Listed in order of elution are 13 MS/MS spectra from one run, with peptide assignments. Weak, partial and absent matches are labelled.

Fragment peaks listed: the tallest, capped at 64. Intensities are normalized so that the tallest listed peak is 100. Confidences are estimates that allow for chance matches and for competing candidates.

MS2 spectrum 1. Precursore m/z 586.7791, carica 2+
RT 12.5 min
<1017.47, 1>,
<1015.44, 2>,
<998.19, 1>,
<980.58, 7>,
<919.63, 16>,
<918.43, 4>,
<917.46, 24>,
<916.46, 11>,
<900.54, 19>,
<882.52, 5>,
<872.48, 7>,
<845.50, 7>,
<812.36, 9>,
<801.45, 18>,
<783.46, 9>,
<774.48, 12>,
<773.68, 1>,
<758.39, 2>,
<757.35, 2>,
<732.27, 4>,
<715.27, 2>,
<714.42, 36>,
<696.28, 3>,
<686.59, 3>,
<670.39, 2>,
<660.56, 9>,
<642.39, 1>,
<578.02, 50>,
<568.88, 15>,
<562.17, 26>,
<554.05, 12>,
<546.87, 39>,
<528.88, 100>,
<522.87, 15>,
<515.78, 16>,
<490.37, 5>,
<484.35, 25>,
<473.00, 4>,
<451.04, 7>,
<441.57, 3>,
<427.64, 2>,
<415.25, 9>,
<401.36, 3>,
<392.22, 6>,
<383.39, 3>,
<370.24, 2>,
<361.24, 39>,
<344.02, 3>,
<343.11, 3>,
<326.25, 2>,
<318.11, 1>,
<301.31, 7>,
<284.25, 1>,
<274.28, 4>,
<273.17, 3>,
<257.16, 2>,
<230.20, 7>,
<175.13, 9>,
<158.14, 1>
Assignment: (+229.16)-ANS(+79.97)TESVR
Est. probability: 0.95
Explained peaks:
  175.13 y1
  257.16 y2-NH3
  273.17 a1
  274.28 y2
  301.31 b1
  361.24 y3
  415.25 b2
  427.64 y7-H2O^2+
  484.35 b3-H3PO4
  490.37 y4
  578.02 precursor-H2O^2+
  714.42 b5-H3PO4
  715.27 b5-H3PO4 M+1
  774.48 y7-H3PO4
  801.45 b6-H3PO4
  812.36 b5
  872.48 y7
  900.54 b7-H3PO4
  980.58 b7-H2O

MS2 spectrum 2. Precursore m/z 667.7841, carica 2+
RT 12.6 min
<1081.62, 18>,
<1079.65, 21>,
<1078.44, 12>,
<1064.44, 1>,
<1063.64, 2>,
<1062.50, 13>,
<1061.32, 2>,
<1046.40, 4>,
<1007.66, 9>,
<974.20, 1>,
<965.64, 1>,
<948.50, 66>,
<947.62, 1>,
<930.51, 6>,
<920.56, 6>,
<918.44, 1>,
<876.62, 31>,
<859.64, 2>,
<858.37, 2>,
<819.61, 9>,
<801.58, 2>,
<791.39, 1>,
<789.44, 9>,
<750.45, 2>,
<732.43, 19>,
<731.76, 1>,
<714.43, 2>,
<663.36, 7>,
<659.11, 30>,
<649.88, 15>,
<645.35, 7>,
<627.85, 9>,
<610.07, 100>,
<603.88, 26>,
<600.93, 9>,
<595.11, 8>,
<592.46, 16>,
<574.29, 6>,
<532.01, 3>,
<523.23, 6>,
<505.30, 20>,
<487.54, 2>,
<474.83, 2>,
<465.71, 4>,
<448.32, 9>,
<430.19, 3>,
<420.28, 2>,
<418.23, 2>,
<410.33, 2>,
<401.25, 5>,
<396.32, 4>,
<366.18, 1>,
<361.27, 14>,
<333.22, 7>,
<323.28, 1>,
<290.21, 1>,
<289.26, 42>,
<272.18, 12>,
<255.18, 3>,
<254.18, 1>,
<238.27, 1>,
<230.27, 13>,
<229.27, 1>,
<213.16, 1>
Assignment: (+229.16)-MSGSASS(+79.97)ENR
Est. probability: 0.55
Runners-up: (+229.16)-MSGS(+79.97)ASSENR, probability 0.25; (+229.16)-MSGSAS(+79.97)SENR, probability 0.10
Explained peaks, taking the likeliest candidate:
  272.18 y2-NH3
  289.26 y2
  333.22 a1
  361.27 b1
  401.25 y3-NH3
  418.23 y3
  430.19 b2-H2O
  448.32 b2
  505.30 b3
  592.46 b4
  659.11 precursor-H2O^2+
  663.36 b5
  732.43 y7-H3PO4 or b6-H2O
  750.45 b6
  789.44 y8-H3PO4
  876.62 y9-H3PO4
  948.50 b8-H3PO4
  1046.40 b8
  1062.50 b9-H3PO4
  1063.64 b9-H3PO4 M+1

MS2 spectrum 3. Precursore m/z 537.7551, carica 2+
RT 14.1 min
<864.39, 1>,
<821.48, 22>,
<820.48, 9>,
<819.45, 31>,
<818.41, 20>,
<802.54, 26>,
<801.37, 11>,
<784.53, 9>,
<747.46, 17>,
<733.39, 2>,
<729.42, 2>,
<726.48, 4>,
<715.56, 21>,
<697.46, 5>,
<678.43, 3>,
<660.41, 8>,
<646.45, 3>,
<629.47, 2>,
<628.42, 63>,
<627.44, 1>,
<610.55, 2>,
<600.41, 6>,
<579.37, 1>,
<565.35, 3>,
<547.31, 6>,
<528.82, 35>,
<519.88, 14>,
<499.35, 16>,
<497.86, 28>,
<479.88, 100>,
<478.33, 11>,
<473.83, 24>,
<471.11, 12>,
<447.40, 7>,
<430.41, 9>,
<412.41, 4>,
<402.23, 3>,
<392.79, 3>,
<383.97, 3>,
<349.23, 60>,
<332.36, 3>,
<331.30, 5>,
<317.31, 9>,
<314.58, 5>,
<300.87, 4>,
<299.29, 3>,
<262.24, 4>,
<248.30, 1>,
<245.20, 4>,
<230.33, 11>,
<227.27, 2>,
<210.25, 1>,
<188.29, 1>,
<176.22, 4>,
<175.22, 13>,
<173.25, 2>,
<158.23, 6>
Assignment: (+229.16)-SIS(+79.97)ESSR
Est. probability: 0.80
Runners-up: (+229.16)-S(+79.97)ISESSR, probability 0.10
Explained peaks, taking the likeliest candidate:
  158.23 y1-NH3
  175.22 y1
  245.20 y2-NH3
  262.24 y2
  317.31 b1
  331.30 y3-H2O
  349.23 y3
  412.41 b2-H2O
  430.41 b2
  478.33 y4
  499.35 b3-H3PO4
  528.82 precursor-H2O^2+
  547.31 y5-H3PO4
  579.37 b3-H2O
  628.42 b4-H3PO4
  629.47 b4-H3PO4 M+1
  660.41 y6-H3PO4
  715.56 b5-H3PO4
  726.48 b4
  802.54 b6-H3PO4

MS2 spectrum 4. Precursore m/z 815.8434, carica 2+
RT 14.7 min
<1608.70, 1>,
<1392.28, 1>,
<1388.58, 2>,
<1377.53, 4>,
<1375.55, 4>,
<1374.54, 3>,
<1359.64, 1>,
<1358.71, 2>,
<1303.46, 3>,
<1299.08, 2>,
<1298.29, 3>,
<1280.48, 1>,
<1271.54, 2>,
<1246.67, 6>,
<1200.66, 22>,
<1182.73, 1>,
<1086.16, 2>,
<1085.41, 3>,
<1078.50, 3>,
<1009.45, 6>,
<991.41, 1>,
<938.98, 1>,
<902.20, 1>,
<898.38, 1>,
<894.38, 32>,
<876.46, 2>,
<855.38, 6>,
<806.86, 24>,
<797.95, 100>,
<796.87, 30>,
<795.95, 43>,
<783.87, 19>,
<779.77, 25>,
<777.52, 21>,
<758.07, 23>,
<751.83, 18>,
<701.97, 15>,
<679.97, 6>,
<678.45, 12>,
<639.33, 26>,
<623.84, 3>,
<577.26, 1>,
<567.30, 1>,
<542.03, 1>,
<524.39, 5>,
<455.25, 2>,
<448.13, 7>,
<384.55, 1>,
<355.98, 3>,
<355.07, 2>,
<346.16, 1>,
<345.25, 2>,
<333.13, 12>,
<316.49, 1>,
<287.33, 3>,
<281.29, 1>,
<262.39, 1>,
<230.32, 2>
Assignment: (+229.16)-GPAS(+79.97)DSETEDASR
Est. probability: 0.98
Explained peaks:
  287.33 b1
  333.13 y3
  448.13 y4
  455.25 b3
  524.39 b4-H3PO4
  577.26 y5
  623.84 y12-H3PO4^2+
  639.33 b5-H3PO4
  678.45 y6
  806.86 precursor-H2O^2+
  855.38 b7-H3PO4
  876.46 y8-H2O
  894.38 y8
  1009.45 y9
  1078.50 y10-H3PO4
  1085.41 b9-H3PO4
  1200.66 b10-H3PO4
  1246.67 y12-H3PO4
  1271.54 b11-H3PO4
  1280.48 b10-H2O
  1298.29 b10
  1358.71 b12-H3PO4
  1359.64 b12-H3PO4 M+1

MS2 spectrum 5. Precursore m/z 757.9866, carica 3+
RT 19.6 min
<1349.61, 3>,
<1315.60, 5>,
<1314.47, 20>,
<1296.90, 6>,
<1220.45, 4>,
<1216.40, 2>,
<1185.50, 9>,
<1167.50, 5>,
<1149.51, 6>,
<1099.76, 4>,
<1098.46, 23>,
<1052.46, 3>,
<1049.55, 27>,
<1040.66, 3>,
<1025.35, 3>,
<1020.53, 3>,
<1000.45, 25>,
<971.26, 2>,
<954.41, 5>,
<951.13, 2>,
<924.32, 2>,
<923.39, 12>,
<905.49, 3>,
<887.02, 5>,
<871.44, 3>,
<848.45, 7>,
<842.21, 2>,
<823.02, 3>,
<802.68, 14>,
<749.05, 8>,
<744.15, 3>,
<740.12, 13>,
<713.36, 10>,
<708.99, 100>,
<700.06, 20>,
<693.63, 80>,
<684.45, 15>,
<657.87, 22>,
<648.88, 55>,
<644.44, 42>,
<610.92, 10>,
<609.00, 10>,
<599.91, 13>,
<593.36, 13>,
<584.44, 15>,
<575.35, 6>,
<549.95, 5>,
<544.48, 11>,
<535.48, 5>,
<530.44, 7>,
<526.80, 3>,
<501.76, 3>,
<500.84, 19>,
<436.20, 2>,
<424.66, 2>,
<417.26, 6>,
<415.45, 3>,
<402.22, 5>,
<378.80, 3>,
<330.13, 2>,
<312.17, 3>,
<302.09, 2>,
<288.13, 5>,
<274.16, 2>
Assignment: (+229.16)-ESDSAEGDEAES(+79.97)PEQQVR
Est. probability: 0.90
Explained peaks:
  274.16 y2
  330.13 y5^2+
  378.80 y6^2+
  402.22 y3
  526.80 y8^2+
  530.44 y4
  575.35 b9^2+
  610.92 b10^2+
  684.45 y11^2+
  823.02 b14-H3PO4^2+
  848.45 b6
  887.02 b15-H3PO4^2+
  923.39 y7
  924.32 y7 M+1
  951.13 b16-H3PO4^2+
  954.41 y8-H3PO4
  1020.53 b8
  1049.55 b17^2+
  1052.46 y8
  1149.51 b9
  1220.45 b10
  1349.61 b11

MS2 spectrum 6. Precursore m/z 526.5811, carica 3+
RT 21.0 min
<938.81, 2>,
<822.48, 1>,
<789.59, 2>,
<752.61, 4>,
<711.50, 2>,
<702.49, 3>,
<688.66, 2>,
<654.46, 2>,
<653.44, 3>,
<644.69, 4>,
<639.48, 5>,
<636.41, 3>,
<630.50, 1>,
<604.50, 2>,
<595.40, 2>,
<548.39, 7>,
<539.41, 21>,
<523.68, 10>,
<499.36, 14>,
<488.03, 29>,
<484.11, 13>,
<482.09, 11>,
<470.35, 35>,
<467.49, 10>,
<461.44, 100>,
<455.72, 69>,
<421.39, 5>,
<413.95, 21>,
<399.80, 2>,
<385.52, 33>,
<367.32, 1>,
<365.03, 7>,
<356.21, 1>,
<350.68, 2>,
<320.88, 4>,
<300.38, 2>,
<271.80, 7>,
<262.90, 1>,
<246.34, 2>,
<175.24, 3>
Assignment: (+229.16)-RSS(+79.97)GELSS(+79.97)PLR
Est. probability: 0.50
Runners-up: (+229.16)-RS(+79.97)SGELSS(+79.97)PLR, probability 0.45
Explained peaks, taking the likeliest candidate:
  175.24 y1
  300.38 b4-H3PO4^2+
  365.03 b5-H3PO4^2+
  385.52 y3
  413.95 b5^2+
  421.39 b6-H3PO4^2+
  548.39 b8-H3PO4^2+
  639.48 y5
  653.44 b10-H3PO4^2+
  702.49 b10^2+
  752.61 y6
  938.81 y8

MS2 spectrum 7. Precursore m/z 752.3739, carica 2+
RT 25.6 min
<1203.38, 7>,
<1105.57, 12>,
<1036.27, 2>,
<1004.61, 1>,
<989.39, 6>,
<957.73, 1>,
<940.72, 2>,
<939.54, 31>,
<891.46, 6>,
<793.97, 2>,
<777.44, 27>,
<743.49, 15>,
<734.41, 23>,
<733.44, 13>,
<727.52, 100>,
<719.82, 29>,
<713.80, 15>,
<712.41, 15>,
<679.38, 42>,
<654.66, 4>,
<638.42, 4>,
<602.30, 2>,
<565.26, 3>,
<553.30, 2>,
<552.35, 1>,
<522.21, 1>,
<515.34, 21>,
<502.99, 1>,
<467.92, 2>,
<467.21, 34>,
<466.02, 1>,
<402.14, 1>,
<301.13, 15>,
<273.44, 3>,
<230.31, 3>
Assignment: (+229.16)-APS(+79.97)PDPDLVQR
Est. probability: 0.99
Explained peaks:
  273.44 a1
  301.13 b1
  467.21 b3-H3PO4
  515.34 y4
  565.26 b3
  679.38 b5-H3PO4
  727.52 y6
  743.49 precursor-H2O^2+
  777.44 b5
  891.46 b7-H3PO4
  939.54 y8
  940.72 y8 M+1
  989.39 b7
  1004.61 b8-H3PO4
  1105.57 y10-H3PO4
  1203.38 y10

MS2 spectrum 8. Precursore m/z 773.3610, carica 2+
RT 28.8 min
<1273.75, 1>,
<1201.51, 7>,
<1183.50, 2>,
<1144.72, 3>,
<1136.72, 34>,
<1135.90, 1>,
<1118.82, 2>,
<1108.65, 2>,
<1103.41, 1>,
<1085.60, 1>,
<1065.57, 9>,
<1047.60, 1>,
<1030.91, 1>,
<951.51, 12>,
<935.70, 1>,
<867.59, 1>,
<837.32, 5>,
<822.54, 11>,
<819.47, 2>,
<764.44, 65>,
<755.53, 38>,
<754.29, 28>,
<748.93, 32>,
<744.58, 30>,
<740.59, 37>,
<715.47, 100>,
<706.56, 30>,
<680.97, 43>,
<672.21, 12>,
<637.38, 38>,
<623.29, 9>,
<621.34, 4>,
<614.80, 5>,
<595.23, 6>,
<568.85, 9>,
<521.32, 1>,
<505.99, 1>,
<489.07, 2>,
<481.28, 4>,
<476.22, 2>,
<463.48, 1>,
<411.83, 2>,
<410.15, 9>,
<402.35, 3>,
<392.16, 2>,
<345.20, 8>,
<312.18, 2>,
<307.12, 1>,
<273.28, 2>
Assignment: (+229.16)-DGPPLLENAHS(+79.97)S
Est. probability: 0.65
Runners-up: (+229.16)-DGPPLLENAHSS(+79.97), probability 0.35
Explained peaks, taking the likeliest candidate:
  312.18 y3-H3PO4
  345.20 b1
  392.16 y3-H2O
  402.35 b2
  410.15 y3
  595.23 y5
  637.38 b10^2+
  672.21 b11-H3PO4^2+
  764.44 precursor-H2O^2+
  822.54 b6
  837.32 y7
  951.51 b7
  1065.57 b8
  1118.82 b9-H2O
  1136.72 b9
  1144.72 y10
  1201.51 y11

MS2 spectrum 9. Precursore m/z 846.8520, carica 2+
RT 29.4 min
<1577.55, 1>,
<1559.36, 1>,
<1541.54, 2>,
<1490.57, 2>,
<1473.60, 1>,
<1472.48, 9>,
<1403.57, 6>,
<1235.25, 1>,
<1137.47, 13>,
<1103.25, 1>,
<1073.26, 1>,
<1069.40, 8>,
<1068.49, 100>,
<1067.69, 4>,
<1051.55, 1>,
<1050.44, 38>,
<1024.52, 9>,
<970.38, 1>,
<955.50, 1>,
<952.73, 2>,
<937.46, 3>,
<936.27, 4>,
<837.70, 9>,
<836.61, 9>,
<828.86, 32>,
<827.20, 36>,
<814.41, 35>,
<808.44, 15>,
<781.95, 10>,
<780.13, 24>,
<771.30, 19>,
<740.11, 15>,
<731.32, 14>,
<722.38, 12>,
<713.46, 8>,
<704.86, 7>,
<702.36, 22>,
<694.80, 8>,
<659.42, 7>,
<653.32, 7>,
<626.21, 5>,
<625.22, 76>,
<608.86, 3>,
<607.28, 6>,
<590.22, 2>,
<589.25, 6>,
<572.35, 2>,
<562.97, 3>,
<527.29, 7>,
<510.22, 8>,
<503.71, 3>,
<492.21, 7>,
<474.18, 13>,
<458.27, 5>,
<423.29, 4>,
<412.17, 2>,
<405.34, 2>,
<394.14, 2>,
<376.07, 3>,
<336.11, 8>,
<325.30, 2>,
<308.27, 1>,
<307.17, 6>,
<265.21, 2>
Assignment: (+229.16)-SDASS(+79.97)PTIS(+79.97)PASSP
Est. probability: 0.95
Explained peaks:
  458.27 y5
  527.29 y6-H3PO4
  607.28 y6-H2O
  625.22 y6
  626.21 y6 M+1
  659.42 b5-H3PO4
  936.27 y9
  970.38 b8-H3PO4
  1050.44 b8-H2O
  1051.55 b8-H2O M+1
  1068.49 b8
  1069.40 b8 M+1
  1137.47 b9-H3PO4
  1403.57 b11
  1472.48 b12-H2O
  1473.60 b12-H2O M+1
  1490.57 b12
  1577.55 b13

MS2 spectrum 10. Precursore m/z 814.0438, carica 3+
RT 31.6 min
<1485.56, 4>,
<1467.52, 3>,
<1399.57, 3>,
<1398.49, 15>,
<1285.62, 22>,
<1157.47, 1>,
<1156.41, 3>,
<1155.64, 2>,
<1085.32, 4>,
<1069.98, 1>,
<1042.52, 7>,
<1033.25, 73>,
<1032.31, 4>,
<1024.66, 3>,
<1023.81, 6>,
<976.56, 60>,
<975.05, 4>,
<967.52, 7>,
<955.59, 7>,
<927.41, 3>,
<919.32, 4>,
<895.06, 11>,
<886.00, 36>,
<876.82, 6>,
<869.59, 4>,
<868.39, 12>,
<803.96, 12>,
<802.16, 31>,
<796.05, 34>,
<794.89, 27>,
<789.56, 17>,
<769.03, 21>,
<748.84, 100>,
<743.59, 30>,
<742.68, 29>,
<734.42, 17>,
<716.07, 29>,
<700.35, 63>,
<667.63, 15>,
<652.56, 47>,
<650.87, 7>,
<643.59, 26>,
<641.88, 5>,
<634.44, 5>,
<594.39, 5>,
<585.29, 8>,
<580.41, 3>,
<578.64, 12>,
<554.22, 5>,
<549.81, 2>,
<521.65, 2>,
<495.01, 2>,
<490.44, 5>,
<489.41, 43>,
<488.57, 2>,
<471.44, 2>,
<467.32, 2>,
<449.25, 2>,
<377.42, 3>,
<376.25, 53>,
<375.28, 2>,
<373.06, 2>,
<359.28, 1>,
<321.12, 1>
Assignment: (+229.16)-DNQES(+79.97)SDAELSSSEYIK(+229.16)
Est. probability: 0.50
Runners-up: (+229.16)-DNQESS(+79.97)DAELSSSEYIK(+229.16), probability 0.45
Explained peaks, taking the likeliest candidate:
  376.25 y1
  377.42 y1 M+1
  489.41 y2
  490.44 y2 M+1
  578.64 y8^2+ or b8^2+
  594.39 b9-H3PO4^2+
  650.87 b10-H3PO4^2+
  652.56 y3
  716.07 b4
  734.42 b11-H2O^2+
  743.59 b11^2+
  868.39 y5
  869.59 y5 M+1
  886.00 b14-H2O^2+
  895.06 b14^2+
  955.59 y6
  967.52 b15-H2O^2+
  976.56 b15^2+
  1023.81 b16-H2O^2+
  1033.25 b16^2+
  1042.52 y7
  1085.32 b7
  1155.64 y8
  1156.41 b8
  1157.47 b8 M+1
  1285.62 b9
  1398.49 b10
  1399.57 b10 M+1
  1467.52 b11-H2O
  1485.56 b11

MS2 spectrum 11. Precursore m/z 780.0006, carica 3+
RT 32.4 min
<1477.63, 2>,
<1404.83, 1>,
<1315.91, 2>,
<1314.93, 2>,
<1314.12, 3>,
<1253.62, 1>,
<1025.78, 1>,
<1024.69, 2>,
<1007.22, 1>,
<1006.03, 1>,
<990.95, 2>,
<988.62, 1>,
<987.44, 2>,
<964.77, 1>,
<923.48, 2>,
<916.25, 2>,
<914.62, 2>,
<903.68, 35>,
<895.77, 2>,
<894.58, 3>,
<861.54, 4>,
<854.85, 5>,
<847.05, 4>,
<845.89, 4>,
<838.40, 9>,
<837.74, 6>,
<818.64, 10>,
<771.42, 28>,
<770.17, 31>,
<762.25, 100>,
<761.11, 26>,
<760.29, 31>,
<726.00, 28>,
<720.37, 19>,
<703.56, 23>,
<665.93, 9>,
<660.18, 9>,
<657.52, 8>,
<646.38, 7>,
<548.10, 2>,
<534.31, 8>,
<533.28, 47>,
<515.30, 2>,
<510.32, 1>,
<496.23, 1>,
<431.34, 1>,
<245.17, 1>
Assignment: (+229.16)-SSSM(+15.99)S(+79.97)S(+79.97)LTGAYASGIPSSSR
Est. probability: 0.10
Runners-up: (+229.16)-SS(+79.97)SM(+15.99)S(+79.97)SLTGAYASGIPSSSR, probability 0.10; (+229.16)-SS(+79.97)SM(+15.99)SS(+79.97)LTGAYASGIPSSSR, probability 0.10; (+229.16)-SSS(+79.97)M(+15.99)SS(+79.97)LTGAYASGIPSSSR, probability 0.10; none of these, probability 0.60
Explained peaks, taking the likeliest candidate:
  533.28 y5
  534.31 y5 M+1
  548.10 y11^2+
  646.38 y6
  657.52 b10^2+
  703.56 y7
  726.00 b12-H3PO4^2+
  818.64 b13^2+
  837.74 b14-H2O^2+
  854.85 b15-H3PO4^2+
  861.54 y9
  894.58 b15-H2O^2+
  903.68 b15^2+
  987.44 b7-H3PO4
  988.62 b7-H3PO4 M+1
  1253.62 y13
  1477.63 b11

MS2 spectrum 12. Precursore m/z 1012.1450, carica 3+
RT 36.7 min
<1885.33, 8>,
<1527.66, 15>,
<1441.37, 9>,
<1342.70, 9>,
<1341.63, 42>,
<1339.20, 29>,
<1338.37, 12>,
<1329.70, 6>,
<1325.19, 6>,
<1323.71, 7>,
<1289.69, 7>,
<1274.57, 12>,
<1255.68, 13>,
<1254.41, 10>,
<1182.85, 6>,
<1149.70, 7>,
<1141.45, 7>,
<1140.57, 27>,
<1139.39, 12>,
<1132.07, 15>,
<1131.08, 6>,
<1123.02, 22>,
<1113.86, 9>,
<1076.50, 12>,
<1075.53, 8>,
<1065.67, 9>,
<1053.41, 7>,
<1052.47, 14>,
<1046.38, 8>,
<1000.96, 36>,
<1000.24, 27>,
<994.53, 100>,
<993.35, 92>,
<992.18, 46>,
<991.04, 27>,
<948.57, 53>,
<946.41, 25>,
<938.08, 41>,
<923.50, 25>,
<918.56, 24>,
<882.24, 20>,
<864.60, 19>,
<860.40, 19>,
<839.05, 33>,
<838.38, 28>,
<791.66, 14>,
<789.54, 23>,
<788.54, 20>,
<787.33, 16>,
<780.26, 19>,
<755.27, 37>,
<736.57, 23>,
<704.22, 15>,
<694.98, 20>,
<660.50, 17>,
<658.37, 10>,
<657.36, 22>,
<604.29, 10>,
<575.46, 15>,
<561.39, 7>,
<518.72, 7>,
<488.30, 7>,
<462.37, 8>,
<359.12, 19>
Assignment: (+229.16)-RS(+79.97)SDPALIGLSTSVSDSNFSSEEPSR
Est. probability: 0.65
Runners-up: (+229.16)-RSS(+79.97)DPALIGLSTSVSDSNFSSEEPSR, probability 0.35
Explained peaks, taking the likeliest candidate:
  359.12 y3
  462.37 b6^2+
  488.30 y4
  518.72 b7^2+
  575.46 b8^2+
  604.29 b9^2+
  657.36 b4-H3PO4
  658.37 b4-H3PO4 M+1
  660.50 b10^2+
  704.22 y6 or b11^2+
  755.27 b4
  838.38 b14-H2O^2+
  882.24 b15-H2O^2+
  923.50 b6
  948.57 b16^2+
  991.04 y19-H2O^2+
  992.18 b17^2+
  1000.24 y19^2+ or b18-H3PO4^2+
  1052.47 y9
  1053.41 y9 M+1
  1123.02 b19^2+
  1139.39 y10
  1140.57 y22^2+
  1149.70 b8
  1254.41 y11
  1274.57 b22^2+
  1289.69 b23-H3PO4^2+
  1323.71 y12-H2O
  1325.19 y25^2+
  1329.70 b23-H2O^2+
  1338.37 b24-H3PO4^2+ or b23^2+
  1341.63 y12
  1342.70 y12 M+1
  1527.66 y14

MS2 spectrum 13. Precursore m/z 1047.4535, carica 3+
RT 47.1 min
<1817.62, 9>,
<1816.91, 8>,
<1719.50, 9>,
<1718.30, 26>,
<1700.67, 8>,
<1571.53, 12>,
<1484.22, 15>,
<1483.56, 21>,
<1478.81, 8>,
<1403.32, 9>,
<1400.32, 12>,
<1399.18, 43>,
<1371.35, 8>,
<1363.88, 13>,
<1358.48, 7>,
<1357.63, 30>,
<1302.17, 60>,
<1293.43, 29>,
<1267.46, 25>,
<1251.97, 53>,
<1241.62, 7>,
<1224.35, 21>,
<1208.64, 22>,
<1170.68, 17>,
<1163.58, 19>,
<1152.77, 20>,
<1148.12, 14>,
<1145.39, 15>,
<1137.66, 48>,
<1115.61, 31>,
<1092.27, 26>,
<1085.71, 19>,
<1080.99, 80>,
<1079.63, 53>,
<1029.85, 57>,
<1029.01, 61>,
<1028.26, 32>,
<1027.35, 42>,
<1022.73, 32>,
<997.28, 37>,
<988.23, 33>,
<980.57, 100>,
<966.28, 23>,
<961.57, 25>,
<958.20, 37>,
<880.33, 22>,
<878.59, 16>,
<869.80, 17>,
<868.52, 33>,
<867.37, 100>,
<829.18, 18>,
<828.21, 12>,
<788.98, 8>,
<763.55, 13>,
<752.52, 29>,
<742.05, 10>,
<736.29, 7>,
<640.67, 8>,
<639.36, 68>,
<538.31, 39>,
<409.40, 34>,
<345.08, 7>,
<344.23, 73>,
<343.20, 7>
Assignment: (+229.16)-NPPPQDYESDDDS(+79.97)YEVLDLTEYAR
Est. probability: 0.35
Runners-up: (+229.16)-NPPPQDYESDDDSY(+79.97)EVLDLTEYAR, probability 0.30; (+229.16)-NPPPQDYES(+79.97)DDDSYEVLDLTEYAR, probability 0.25; (+229.16)-NPPPQDY(+79.97)ESDDDSYEVLDLTEYAR, probability 0.05
Explained peaks, taking the likeliest candidate:
  344.23 b1
  409.40 y3
  538.31 y4
  639.36 y5
  752.52 y6
  763.55 b5
  867.37 y7
  868.52 y7 M+1
  878.59 b6
  958.20 b14-H2O^2+
  980.57 y8
  1022.73 b15-H2O^2+
  1079.63 y9
  1080.99 b16^2+
  1137.66 b17^2+
  1170.68 b8
  1208.64 y10
  1251.97 b19^2+
  1302.17 y21^2+ or b20^2+
  1357.63 b21-H2O^2+
  1399.18 y23^2+ or b22-H3PO4^2+
  1483.56 b23^2+

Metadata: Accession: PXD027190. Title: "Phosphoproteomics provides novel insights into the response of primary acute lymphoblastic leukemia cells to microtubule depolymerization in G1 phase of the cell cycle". The analysed material came from Homo sapiens. Experimental condition: strain: ALL-5 primary acute lymphoblastic leukemia cells; material: cells (G1 phase, elutriated); health: acute lymphoblastic leukemia; medium: Iscove's Modified Dulbecco's Medium with supplements; extract: phosphopeptide enriched (TiO2 and Fe-NTA). The digest was prepared with trypsin. Source instrument: Orbitrap Fusion Lumos. Fragment m/z values are accurate only to about 0.5.